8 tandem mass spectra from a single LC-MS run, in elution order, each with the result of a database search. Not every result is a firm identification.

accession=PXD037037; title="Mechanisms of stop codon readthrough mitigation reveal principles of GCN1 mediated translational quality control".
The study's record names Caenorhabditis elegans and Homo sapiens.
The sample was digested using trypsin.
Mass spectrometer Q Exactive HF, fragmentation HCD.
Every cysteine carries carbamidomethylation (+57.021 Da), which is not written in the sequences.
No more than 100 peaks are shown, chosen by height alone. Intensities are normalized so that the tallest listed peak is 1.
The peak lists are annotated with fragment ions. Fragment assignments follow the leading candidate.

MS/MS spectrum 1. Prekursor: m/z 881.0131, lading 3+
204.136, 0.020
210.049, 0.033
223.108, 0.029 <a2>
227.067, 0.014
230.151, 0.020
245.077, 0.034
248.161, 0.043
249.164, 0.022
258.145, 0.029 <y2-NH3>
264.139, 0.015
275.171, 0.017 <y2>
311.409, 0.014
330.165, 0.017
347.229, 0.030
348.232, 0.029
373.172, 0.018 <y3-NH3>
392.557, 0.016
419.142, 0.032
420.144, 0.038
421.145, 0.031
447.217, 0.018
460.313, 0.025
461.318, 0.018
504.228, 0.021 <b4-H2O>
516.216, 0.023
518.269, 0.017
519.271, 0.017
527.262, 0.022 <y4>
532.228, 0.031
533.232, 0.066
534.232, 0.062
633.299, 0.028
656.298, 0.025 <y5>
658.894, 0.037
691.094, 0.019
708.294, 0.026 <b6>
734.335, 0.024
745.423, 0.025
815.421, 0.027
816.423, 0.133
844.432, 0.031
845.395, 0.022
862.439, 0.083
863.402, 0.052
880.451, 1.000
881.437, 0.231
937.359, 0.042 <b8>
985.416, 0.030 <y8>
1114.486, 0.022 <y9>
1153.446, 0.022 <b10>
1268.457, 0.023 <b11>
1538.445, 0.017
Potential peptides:
1. SYDRADNDSEDEEEDDVEHDQK with an M+1 precursor - 90%
Mods: none

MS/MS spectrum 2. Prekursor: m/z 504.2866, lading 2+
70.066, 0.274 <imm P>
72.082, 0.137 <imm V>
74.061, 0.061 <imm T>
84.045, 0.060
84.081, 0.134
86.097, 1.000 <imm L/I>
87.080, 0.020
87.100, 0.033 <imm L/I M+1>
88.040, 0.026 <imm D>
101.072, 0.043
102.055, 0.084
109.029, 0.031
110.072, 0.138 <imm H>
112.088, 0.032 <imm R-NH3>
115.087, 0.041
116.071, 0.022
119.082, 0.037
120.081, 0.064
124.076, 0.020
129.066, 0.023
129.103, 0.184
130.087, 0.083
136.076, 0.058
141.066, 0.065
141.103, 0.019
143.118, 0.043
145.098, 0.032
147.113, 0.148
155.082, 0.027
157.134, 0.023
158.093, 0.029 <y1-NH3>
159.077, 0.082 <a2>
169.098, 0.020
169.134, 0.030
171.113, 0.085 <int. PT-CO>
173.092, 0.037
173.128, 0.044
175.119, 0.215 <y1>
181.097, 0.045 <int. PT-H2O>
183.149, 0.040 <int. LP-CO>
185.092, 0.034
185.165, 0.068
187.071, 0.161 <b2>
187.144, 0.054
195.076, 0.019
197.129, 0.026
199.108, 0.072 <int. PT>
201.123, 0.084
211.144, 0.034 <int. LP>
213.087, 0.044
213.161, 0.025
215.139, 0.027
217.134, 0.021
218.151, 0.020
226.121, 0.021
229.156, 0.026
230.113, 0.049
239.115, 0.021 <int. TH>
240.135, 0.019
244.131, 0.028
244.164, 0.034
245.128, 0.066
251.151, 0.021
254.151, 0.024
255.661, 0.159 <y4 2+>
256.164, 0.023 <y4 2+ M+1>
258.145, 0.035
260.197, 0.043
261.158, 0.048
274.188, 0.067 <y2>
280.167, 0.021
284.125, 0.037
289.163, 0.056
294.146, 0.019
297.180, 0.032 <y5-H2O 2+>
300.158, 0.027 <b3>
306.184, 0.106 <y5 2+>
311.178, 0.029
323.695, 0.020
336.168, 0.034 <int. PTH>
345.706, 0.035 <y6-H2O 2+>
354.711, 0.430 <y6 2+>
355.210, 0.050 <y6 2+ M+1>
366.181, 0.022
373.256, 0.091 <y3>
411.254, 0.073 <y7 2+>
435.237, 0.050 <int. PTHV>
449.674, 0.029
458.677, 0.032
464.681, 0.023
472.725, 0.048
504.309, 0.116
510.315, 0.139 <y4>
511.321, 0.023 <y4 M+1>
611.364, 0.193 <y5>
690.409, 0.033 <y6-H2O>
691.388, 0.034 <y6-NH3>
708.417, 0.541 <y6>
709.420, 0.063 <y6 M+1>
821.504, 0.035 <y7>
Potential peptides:
1. ADLPTHVVR - 99%
Mods: none

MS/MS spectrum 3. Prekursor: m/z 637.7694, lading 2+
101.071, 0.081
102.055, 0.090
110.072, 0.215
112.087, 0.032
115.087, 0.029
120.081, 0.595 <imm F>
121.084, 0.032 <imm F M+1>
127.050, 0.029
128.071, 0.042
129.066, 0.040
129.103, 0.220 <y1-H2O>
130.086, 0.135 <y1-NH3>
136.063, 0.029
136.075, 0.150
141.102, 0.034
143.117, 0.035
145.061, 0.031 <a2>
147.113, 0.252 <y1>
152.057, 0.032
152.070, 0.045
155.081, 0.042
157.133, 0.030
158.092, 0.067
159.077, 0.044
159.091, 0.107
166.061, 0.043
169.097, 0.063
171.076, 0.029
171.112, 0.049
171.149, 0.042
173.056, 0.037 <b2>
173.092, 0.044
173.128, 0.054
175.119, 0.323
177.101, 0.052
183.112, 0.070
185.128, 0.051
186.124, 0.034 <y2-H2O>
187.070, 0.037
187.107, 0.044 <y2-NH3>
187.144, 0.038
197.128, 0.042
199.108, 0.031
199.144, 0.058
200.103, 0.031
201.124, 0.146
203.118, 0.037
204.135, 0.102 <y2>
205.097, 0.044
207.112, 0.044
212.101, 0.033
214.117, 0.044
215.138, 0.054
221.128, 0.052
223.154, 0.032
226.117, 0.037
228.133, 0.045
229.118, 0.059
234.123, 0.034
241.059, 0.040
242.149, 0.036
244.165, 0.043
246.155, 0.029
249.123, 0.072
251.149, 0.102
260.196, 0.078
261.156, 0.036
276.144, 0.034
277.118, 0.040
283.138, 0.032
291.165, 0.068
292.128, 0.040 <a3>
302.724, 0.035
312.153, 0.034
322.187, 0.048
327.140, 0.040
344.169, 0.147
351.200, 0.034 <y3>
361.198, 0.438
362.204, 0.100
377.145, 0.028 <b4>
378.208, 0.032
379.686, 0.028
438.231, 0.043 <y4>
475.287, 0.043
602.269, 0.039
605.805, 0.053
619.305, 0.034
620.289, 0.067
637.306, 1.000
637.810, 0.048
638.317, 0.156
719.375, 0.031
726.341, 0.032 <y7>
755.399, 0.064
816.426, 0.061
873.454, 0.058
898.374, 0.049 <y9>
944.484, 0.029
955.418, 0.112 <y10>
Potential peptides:
1. N[+0.9840]GFGGDSSNSFGK - 98%
Mods: deamidation on N1

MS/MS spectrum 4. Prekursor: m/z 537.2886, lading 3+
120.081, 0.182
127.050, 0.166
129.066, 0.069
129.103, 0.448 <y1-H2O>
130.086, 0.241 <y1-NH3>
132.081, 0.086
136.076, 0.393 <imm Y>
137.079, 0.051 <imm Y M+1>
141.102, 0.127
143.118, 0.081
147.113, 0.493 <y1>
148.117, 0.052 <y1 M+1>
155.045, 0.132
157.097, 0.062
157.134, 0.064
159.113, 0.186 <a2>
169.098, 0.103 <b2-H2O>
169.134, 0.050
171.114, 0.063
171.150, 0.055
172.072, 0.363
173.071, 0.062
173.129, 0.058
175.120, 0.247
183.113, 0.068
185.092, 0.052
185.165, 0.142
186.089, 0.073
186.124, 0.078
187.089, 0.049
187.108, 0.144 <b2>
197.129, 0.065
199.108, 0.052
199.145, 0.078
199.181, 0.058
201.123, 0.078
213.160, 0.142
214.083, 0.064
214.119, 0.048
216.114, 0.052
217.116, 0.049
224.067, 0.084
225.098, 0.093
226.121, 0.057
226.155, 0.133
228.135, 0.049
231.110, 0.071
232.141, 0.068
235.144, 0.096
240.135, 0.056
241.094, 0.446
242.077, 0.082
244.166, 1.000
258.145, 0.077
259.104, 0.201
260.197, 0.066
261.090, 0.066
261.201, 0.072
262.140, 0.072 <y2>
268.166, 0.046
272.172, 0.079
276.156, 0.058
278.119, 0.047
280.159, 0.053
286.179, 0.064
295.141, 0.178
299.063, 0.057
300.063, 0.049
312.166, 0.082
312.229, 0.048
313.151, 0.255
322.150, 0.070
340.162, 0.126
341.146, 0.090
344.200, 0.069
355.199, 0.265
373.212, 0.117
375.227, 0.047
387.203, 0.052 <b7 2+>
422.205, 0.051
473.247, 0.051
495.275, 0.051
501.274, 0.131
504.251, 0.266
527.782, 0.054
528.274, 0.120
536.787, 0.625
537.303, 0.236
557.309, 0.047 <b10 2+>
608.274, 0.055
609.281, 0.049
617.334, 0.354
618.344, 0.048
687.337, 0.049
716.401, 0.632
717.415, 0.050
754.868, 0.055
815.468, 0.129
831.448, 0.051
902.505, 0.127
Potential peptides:
1. VSHLQAHLNLAYDK with an M+1 precursor - 25%
2. another sequence or form - 75%

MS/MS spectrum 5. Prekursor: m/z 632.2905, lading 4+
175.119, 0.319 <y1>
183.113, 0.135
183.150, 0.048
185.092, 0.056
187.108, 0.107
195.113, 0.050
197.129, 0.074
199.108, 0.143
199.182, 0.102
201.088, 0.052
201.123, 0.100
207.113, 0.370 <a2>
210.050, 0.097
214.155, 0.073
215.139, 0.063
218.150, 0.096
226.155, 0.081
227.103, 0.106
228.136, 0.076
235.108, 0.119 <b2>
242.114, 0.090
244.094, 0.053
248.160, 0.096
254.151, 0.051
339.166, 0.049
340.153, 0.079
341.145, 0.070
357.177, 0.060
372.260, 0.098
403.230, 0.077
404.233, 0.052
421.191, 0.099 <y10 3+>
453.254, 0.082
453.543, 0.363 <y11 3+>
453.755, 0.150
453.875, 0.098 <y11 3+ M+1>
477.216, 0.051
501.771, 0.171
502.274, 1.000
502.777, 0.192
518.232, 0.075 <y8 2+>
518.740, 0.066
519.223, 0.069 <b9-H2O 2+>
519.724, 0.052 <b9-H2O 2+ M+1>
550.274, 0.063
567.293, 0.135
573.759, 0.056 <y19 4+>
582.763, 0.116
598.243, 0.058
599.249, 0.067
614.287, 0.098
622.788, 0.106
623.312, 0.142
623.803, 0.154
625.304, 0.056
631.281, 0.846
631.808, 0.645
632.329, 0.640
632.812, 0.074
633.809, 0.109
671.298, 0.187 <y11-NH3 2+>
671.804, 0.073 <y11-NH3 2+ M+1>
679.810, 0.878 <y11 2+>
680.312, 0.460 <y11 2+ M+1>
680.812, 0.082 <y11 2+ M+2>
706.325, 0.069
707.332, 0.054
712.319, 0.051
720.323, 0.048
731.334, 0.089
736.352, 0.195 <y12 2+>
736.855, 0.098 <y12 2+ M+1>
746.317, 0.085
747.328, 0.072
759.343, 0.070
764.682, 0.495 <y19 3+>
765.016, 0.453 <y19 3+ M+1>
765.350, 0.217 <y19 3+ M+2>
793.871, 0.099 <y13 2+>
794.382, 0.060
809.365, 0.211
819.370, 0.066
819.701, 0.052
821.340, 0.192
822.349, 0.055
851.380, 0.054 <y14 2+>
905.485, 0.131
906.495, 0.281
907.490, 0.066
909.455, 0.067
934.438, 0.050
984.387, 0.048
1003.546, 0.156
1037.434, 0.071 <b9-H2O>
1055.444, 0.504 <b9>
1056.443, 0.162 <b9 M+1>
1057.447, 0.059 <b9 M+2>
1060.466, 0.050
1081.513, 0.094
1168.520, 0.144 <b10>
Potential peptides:
1. AYTGREFDDLPPEQQ[+0.9840]SEACRR - 45%
2. AYTGREFDDLPPEQ[+0.9840]QSEACRR - 40%
3. another sequence or form - 15%
Too few site-determining ions to place the modification firmly.

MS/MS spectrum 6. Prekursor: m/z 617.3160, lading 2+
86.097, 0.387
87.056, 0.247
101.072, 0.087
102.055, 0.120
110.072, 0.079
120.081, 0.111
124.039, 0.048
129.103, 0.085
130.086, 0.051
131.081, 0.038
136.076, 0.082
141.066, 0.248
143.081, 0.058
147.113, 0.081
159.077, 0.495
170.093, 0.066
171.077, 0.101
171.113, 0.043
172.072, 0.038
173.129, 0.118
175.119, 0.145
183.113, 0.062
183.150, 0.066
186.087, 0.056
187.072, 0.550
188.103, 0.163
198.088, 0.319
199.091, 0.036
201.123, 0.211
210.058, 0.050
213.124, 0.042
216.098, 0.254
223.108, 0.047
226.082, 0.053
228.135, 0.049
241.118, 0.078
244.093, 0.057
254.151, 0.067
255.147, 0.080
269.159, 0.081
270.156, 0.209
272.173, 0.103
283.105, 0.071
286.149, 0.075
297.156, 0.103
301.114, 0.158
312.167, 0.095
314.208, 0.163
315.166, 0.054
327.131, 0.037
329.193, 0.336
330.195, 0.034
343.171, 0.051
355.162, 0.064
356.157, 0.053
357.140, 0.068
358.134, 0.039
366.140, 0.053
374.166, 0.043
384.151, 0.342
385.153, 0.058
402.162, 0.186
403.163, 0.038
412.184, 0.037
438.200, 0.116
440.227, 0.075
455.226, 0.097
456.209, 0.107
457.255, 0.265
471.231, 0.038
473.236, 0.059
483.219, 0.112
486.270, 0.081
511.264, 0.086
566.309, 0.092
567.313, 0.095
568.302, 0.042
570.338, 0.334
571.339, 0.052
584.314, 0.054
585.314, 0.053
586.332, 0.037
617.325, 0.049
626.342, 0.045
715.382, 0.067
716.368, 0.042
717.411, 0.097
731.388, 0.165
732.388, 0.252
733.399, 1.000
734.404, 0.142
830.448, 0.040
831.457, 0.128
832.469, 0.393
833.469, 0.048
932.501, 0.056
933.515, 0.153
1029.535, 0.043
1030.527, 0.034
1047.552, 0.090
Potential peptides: no confident match

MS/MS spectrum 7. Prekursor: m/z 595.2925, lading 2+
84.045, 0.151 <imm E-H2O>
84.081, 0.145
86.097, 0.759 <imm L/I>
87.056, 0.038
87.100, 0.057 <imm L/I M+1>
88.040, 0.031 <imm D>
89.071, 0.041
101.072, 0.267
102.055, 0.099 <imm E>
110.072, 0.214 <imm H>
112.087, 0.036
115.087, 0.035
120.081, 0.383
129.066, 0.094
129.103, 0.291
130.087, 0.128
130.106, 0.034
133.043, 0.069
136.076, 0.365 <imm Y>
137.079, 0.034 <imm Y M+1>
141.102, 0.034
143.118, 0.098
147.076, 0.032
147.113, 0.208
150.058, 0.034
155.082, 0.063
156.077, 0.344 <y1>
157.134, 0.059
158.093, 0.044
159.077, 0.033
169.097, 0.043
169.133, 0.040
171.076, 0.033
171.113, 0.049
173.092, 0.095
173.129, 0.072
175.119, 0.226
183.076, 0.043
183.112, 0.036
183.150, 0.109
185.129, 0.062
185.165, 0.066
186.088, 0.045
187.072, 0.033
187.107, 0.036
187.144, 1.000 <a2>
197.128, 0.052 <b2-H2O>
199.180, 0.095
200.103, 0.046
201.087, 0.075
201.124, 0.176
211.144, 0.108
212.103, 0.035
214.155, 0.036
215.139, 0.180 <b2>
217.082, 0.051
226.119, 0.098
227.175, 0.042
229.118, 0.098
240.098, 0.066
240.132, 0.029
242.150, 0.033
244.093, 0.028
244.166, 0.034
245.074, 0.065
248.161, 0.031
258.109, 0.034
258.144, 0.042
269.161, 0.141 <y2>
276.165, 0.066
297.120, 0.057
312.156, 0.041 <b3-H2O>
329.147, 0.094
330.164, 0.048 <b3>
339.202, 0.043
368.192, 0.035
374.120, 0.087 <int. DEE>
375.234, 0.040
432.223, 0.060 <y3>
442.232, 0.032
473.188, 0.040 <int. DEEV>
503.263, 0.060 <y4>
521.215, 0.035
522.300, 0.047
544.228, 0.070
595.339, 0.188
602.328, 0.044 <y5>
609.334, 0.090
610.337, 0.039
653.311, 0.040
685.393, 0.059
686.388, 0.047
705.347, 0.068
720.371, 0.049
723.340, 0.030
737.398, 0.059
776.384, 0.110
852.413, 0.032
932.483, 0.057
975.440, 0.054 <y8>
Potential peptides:
1. TLDEEVAYLH - 90%
Mods: none

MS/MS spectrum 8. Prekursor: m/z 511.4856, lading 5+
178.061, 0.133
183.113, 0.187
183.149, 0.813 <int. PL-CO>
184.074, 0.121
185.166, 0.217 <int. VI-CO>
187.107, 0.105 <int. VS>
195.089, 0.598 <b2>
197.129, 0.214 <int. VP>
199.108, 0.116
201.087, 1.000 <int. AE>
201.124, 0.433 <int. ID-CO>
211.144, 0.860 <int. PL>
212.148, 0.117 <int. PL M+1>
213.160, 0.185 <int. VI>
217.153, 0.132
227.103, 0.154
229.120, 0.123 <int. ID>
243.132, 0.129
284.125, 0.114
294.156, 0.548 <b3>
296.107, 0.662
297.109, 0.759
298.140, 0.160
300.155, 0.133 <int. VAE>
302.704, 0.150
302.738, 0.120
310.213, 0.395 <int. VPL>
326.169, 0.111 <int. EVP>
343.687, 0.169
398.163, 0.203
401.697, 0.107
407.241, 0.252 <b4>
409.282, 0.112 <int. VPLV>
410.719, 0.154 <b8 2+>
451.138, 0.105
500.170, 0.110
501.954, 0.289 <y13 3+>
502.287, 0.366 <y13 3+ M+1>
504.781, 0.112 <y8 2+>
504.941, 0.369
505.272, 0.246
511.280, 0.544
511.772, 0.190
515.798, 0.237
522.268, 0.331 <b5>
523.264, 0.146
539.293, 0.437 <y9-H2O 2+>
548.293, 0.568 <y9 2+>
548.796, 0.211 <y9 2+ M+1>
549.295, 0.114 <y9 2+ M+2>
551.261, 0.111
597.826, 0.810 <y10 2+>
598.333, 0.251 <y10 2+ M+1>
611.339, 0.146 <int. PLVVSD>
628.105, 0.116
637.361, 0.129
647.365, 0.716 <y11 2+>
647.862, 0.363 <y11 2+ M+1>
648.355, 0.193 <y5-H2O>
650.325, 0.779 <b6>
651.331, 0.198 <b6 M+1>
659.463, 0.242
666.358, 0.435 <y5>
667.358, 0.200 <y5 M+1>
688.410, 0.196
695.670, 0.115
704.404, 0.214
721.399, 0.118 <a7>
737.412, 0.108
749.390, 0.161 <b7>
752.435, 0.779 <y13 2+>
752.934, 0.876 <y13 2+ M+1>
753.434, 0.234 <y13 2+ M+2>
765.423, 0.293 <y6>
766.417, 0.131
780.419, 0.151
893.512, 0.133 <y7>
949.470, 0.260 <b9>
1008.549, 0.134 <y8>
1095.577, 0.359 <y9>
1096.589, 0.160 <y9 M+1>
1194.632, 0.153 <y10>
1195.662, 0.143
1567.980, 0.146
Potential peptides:
1. GHVIDQVAEVPLVVSDKVESFRK with an M+2 precursor - 99%
Mods: none